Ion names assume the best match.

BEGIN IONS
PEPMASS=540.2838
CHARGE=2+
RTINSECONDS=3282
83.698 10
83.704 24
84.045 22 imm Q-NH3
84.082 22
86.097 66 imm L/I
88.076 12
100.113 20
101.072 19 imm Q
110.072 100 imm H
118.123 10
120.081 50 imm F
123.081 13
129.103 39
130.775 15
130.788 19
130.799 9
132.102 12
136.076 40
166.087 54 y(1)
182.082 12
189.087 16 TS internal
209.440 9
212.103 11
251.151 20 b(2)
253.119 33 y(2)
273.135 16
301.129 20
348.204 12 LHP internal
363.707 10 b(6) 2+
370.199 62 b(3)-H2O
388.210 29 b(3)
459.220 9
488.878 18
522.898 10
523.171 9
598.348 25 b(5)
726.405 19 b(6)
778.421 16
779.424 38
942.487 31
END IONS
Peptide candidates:
* HLHPIQTSF, probability 99%
Molecular formula: C50H74N14O13; Calculated mass: 1078.5560 Da; Mass error: -2.7 ppm; Bonds covered: 6 of 8; From protein: Nuclear pore membrane glycoprotein 210 (NUP210, Q8TEM1); Position in protein: 1561-1569; Species: Homo sapiens; Measured neutral mass: 1078.553 Da; Order not shown by the fragments: H1-L2, P4-I5

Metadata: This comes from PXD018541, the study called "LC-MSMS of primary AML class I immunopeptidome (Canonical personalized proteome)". The sample comes from Homo sapiens. Sample conditions: material: leukemic blasts; clinical group: acute myeloid leukemia; extract: MHC class I peptides. The spectra come from peptides that were not subjected to protease digestion. Mass spectrometer: Q Exactive HF.